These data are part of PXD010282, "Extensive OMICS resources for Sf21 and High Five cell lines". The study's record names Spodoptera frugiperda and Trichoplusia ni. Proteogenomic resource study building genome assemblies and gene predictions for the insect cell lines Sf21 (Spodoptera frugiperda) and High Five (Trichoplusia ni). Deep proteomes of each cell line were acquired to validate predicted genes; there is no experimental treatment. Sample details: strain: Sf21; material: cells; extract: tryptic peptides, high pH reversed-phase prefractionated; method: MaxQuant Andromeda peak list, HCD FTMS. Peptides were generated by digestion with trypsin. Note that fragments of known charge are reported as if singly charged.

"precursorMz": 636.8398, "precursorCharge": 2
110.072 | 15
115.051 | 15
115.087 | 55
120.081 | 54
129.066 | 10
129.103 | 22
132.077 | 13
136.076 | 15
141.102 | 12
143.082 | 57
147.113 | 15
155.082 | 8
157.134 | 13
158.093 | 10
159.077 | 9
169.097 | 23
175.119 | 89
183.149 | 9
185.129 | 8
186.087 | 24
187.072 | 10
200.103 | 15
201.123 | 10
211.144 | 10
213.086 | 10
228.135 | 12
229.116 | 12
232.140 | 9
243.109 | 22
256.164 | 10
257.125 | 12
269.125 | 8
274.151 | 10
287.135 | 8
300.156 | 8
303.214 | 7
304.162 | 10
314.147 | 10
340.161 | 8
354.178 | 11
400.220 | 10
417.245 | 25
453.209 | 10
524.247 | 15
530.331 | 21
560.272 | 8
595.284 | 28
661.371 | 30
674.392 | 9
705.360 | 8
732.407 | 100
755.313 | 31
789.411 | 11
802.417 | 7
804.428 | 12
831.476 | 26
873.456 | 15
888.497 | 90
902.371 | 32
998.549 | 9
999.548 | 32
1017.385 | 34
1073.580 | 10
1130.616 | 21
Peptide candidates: {"AAGGQGVAMILER": "confident, 99%"}
Calculated mass: 1271.6656 Da; Error: -0.4 ppm; Bonds covered: 11 of 12; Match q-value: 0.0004; Termini: one end was not made by the enzyme; Order taken from the database: none
Peaks accounted for:
* 115.051 = internal GG
* 115.087 = a2
* 129.066 = internal AG
* 143.082 = b2
* 158.093 = y1-NH3
* 175.119 = y1
* 186.087 = internal GQ
* 200.103 = b3
* 228.135 = internal GVA
* 243.109 = internal GGQ
* 257.125 = b4
* 287.135 = y2-NH3
* 304.162 = y2
* 314.147 = internal AGGQ
* 400.220 = y3-NH3
* 417.245 = y3
* 524.247 = b7-NH3
* 530.331 = y4
* 595.284 = b8-NH3
* 661.371 = y5
* 732.407 = y6
* 831.476 = y7
* 888.497 = y8
* 998.549 = y9-H2O
* 1073.580 = y10